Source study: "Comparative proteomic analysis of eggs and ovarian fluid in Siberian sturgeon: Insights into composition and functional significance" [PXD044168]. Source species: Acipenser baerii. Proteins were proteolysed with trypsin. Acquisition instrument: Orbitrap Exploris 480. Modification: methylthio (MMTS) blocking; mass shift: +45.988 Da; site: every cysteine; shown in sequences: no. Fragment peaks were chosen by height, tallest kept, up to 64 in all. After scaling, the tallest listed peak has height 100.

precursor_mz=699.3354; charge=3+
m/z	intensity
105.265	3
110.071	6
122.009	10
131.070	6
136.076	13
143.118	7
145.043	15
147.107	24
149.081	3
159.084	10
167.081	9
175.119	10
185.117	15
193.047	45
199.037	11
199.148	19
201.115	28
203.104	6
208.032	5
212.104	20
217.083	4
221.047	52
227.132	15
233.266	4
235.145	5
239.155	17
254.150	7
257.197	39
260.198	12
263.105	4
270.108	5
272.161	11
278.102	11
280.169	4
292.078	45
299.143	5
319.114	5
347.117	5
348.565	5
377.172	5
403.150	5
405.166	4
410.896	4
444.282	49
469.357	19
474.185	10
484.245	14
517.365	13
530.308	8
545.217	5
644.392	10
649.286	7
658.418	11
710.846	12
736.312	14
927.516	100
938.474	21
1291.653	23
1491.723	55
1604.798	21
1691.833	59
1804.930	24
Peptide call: ACALSIAESCKPGDTLPSLK (0.99)
Theoretical neutral mass: 2094.9822 Da; Share of listed intensity explained: 54%; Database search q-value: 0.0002; Protein match: Succinate dehydrogenase [ubiquinone] flavoprotein subunit, mitochondrial (EOD39_7167, A0A444U7Z3)
Annotation: 193.05 = a2, 217.08 = int ES, 254.15 = int ALS-H2O, 260.20 = y2, 270.11 = int PGD, 272.16 = int ALS, 278.10 = int CK, 292.08 = b3, 377.17 = a4, 405.17 = b4, 444.28 = y4, 474.19 = b5-H2O, 484.25 = int PGDTL, 658.42 = y6, 710.85 = y13 2+, 927.52 = y9, 938.47 = y18 2+, 1291.65 = y12, 1491.72 = y14, 1604.80 = y15, 1691.83 = y16, 1804.93 = y17